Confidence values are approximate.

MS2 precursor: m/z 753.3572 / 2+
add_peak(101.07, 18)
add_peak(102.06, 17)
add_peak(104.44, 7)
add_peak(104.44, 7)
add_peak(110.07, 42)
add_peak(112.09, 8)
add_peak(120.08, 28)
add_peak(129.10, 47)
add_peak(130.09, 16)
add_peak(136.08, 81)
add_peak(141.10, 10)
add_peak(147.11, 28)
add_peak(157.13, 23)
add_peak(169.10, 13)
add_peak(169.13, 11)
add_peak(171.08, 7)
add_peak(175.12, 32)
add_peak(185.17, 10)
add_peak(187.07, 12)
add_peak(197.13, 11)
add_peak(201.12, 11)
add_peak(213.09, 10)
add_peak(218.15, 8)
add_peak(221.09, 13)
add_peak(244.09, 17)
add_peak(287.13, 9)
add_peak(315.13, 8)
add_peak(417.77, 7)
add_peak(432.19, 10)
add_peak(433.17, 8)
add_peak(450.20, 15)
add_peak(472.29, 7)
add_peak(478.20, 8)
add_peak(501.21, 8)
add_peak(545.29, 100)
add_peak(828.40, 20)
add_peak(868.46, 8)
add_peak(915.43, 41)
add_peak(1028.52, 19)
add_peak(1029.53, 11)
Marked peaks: 545.29 [y4]; 136.08 [Imm-Y]; 915.43 [y8]; 175.12 [y1]; 828.40 [y7]; 1028.52 [y9]; 244.09 [int(GEG)]; 102.06 [Imm-E]; 450.20 [a5]; 221.09 [b2]; 169.10 [int(PA)]; 187.07 [int(GE)]; 201.12 [int(IS)]; 213.09 [int(DP)]; 141.10 [int(PA-CO)]; 112.09 [Imm-R-NH3]; 315.13 [int(GEGA)]; 478.20 [b5]
Putative peptide: YGEGAISPADPC[Propionamide]VR, low
Precursor neutral mass: 1504.700 Da

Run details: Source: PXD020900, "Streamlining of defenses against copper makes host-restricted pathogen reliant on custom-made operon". The material is from Bordetella bronchiseptica. Conditions of this sample: material: cells; medium: Stainer-Scholte medium. The peptides come from proteins digested with trypsin. The experiment used Q Exactive as its mass spectrometer.